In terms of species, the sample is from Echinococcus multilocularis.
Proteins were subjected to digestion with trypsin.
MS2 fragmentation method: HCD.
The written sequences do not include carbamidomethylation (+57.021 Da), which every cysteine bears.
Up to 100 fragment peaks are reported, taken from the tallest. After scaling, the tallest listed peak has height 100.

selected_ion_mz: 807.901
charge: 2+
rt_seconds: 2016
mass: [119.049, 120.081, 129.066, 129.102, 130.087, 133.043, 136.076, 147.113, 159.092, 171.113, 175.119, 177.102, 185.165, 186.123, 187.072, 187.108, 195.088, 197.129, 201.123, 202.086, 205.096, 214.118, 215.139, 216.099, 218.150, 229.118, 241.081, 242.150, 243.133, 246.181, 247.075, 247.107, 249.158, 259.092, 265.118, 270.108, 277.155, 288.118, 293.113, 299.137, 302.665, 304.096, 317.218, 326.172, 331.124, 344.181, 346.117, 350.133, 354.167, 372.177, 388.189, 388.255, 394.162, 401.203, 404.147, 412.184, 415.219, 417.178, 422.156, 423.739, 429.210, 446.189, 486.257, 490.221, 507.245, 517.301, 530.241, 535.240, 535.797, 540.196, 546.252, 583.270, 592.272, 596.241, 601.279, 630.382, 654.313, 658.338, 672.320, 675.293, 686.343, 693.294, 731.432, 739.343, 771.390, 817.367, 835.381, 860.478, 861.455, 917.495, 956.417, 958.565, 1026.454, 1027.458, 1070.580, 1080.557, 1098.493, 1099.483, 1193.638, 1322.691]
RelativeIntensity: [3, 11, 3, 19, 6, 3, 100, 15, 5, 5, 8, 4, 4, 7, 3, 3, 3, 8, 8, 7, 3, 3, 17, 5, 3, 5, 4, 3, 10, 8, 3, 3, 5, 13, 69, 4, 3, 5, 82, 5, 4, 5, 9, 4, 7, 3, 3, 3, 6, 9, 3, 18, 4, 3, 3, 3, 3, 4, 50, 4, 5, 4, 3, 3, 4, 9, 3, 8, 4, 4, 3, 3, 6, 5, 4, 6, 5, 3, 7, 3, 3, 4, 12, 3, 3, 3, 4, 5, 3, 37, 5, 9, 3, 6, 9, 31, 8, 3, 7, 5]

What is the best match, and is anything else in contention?
YEELYGETLEAAVK [0.99]

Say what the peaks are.
129.102 (y1-H2O), 130.087 (y1-NH3), 136.076 (imm Y), 147.113 (y1), 171.113 (int. AV), 187.072 (int. GE), 197.129 (int. TL-H2O), 215.139 (int. TL), 241.081 (int. EE-H2O), 242.150 (int. AAV), 243.133 (int. EL), 246.181 (y2), 249.158 (int. LY-CO), 259.092 (int. EE), 265.118 (a2), 270.108 (int. GET-H2O), 277.155 (int. LY), 288.118 (int. GET), 293.113 (b2), 317.218 (y3), 326.172 (int. ETL-H2O), 344.181 (int. ETL), 350.133 (int. YGE), 354.167 (int. EEL-H2O), 372.177 (int. EEL), 388.255 (y4), 394.162 (a3), 401.203 (int. GETL), 404.147 (b3-H2O), 415.219 (int. TLEA), 422.156 (b3), 507.245 (a4), 517.301 (y5), 535.240 (b4), 630.382 (y6), 731.432 (y7), 860.478 (y8), 917.495 (y9), 1080.557 (y10), 1098.493 (b9), 1193.638 (y11), 1322.691 (y12)

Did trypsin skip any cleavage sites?
Zero missed sites.

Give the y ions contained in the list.
y1, y2, y3, y4, y5, y6, y7, y8, y9, y10, y11 and y12.

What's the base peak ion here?
Ion imm Y is the peak at m/z 136.076: the immonium ion of tyrosine.